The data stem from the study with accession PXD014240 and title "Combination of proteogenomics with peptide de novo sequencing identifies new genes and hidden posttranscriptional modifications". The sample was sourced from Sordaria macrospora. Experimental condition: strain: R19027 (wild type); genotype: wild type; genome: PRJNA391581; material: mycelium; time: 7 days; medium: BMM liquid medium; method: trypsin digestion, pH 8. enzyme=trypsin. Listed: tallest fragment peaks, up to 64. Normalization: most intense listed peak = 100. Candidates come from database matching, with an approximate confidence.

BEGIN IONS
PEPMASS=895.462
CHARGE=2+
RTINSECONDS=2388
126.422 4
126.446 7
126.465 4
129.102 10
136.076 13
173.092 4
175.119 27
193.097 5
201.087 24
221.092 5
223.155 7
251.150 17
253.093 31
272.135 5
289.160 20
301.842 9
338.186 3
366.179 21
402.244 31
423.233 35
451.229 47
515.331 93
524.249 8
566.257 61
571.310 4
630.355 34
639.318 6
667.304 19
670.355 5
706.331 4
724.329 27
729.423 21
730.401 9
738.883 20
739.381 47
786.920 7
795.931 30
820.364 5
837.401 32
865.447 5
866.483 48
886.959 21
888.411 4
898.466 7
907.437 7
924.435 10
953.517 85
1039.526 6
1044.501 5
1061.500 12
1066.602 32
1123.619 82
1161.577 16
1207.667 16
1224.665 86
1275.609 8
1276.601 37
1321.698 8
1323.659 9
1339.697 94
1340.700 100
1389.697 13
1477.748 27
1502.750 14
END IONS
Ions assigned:
* 175.12 = y1+
* 289.16 = y2+
* 402.24 = y3+
* 515.33 = y4+
* 630.36 = y5+
* 729.42 = y6+
* 866.48 = y7+
* 953.52 = y8+
* 1066.60 = y9+
* 1123.62 = y10+
* 1224.67 = y11+
* 1339.70 = y12+
* 670.36 = y12++
* 738.88 = y13++
* 201.09 = b2+
* 451.23 = b4+
* 566.26 = b5+
* 667.30 = b6+
* 724.33 = b7+
* 837.40 = b8+
* 924.44 = b9+
* 1061.50 = b10+
* 1275.61 = b12+
* 272.14 = y2-NH3+
* 1321.70 = y12-H2O+
* 786.92 = y14-NH3++
* 173.09 = a2+
* 423.23 = a4+
* 886.96 = p-NH3++
* 223.16 = internal-LH-CO
* 251.15 = internal-LH
* 253.09 = internal-HD
* 366.18 = internal-LHD
* 1340.70 = y12+ isotope
Best candidate: AELHDTGLSHVDILNR (99%)
Mods: none; Formula: C76H124N24O26; Calculated mass: 1788.9119 Da; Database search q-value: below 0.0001; Taxon: Sordaria macrospora; Residues the ladder does not order: A1-E2